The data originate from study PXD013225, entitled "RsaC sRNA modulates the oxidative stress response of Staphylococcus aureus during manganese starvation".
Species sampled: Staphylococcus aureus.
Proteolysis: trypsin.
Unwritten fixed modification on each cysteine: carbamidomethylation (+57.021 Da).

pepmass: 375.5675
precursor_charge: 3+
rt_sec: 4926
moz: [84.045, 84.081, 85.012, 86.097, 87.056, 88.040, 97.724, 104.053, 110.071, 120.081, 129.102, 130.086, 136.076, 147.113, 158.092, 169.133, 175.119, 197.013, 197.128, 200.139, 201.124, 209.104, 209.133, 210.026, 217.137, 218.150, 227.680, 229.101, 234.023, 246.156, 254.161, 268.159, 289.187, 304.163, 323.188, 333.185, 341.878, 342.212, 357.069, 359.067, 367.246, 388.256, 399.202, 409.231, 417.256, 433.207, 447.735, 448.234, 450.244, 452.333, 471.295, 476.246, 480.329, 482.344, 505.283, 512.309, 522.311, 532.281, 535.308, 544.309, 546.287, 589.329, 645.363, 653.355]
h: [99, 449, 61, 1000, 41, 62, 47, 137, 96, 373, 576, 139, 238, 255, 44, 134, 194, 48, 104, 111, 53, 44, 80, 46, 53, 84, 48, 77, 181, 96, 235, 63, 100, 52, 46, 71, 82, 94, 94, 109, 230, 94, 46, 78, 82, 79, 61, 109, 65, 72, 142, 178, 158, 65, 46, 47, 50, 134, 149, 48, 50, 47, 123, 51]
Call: RPIILDNKR (near certain)
Protein: Global transcriptional regulator Spx (spx, P60378)
Residues whose order the peaks leave open: R1-P2, N7-K8
Peak annotations: imm(L/I) (86.10), imm(K-NH3) (84.08), b2 (254.16), b3 (367.25), y1 (175.12), b4 (480.33), y4 (532.28), y5 (645.36), y3 (417.26), y3++ (209.13), a4 (452.33), imm(D) (88.04), y5++ (323.19), y1-NH3 (158.09), imm(N) (87.06)